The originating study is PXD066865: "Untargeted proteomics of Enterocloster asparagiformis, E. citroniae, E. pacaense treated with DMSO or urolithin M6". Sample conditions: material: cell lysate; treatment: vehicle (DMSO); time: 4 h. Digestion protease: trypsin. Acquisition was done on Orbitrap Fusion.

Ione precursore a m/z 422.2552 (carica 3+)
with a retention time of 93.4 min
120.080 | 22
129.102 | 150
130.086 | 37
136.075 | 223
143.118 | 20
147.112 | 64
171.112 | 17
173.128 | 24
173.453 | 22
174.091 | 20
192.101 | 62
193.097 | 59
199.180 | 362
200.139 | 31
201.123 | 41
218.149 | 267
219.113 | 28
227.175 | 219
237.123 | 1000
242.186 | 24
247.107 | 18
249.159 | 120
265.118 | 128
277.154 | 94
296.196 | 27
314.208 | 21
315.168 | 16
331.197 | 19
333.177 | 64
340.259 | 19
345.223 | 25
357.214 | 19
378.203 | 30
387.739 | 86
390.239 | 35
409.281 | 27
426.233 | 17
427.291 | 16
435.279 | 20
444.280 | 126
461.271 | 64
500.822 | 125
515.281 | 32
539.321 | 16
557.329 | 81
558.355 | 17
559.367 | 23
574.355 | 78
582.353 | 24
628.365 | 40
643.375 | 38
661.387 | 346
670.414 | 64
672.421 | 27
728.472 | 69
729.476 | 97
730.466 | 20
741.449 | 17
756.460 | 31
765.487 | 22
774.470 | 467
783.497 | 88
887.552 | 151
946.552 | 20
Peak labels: 147.11 is y1, 218.15 is y2, 333.18 is y3, 461.27 is y4, 574.36 is y5, 661.39 is y6, 331.20 is y6++, 774.47 is y7, 387.74 is y7++, 887.55 is y8, 444.28 is y8++, 500.82 is y9++, 582.35 is y10++, 265.12 is b2, 378.20 is b3, 129.10 is y1-H2O, 130.09 is y1-NH3, 200.14 is y2-H2O, 201.12 is y2-NH3, 315.17 is y3-H2O, 557.33 is y5-NH3, 643.38 is y6-H2O, 756.46 is y7-H2O, 435.28 is y8-H2O++, 247.11 is b2-H2O, 237.12 is a2, 199.18 is int(LL-CO), 227.18 is int(LL), 242.19 is int(LK), 249.16 is int(YL-CO), 277.15 is int(YL), 296.20 is int(LLS-H2O), 314.21 is int(LLS), 340.26 is int(LLL), 357.21 is int(LKD), 390.24 is int(YLL), 427.29 is int(LLLS), 136.08 is imm. Y
Putative peptide: TYLLLSLKDAK
Conf.: almost certain
Elemental formula: C59H101N13O17
Mass error: -0.1 ppm
Organism: [Clostridium] asparagiforme
Measured neutral mass: 1263.744 Da